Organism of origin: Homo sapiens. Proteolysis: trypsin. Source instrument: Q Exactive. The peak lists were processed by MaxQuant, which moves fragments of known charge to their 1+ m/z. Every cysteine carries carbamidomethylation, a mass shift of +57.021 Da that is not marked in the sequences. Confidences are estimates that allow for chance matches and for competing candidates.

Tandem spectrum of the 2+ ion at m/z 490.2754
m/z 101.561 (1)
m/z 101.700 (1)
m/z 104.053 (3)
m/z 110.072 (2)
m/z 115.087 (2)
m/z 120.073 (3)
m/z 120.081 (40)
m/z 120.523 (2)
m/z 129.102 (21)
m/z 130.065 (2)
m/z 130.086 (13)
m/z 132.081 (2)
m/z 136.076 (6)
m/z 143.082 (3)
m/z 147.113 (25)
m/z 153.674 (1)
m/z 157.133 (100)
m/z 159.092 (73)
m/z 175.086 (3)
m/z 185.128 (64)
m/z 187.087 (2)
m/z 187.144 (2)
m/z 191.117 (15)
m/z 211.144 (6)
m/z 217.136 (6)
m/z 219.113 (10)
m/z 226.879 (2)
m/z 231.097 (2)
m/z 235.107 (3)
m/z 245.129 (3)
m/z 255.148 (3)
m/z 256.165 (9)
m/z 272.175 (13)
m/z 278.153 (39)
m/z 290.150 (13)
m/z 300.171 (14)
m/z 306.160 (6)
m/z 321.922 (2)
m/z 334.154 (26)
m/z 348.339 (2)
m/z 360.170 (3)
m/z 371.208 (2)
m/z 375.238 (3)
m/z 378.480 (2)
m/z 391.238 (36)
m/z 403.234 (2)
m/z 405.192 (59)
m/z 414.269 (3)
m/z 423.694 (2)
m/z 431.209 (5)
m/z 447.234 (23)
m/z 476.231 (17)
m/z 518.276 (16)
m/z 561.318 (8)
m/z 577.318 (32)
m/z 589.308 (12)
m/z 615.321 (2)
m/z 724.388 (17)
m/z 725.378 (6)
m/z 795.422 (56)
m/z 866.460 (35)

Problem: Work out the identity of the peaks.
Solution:
104.05	imm. M
115.09	internal AA-CO
120.08	imm. F
129.10	y1-H2O
130.09	y1-NH3
143.08	internal AA
147.11	y1
157.13	a2
159.09	imm. W
185.13	b2
191.12	internal AF-CO
217.14	internal LM-CO
219.11	internal AF
245.13	internal LM
256.17	b3
272.18	internal WL-CO
278.15	y2
290.15	internal AAF
300.17	internal WL
306.16	internal FW-CO
334.15	internal FW
375.24	a4
391.24	y3
403.23	b4
405.19	internal AFW
431.21	internal WLM
476.23	internal AAFW
518.28	internal AFWL
561.32	a5
577.32	y4
589.31	b5
724.39	y5
795.42	y6
866.46	y7

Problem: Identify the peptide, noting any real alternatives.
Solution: LAAFWLMK
Conf.: near certain
Other contenders: nothing close

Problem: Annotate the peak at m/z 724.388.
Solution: m/z 724.388 represents y5, namely the last 5 residues (FWLMK), charge 1+.

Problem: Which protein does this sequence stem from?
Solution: Regulator of microtubule dynamics protein 1 (RMDN1, Q96DB5), residues 278 to 285.

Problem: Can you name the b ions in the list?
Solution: b2, b3, b4 and b5.

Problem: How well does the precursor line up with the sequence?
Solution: The computed m/z is 490.2753; the error is therefore +0.2 ppm.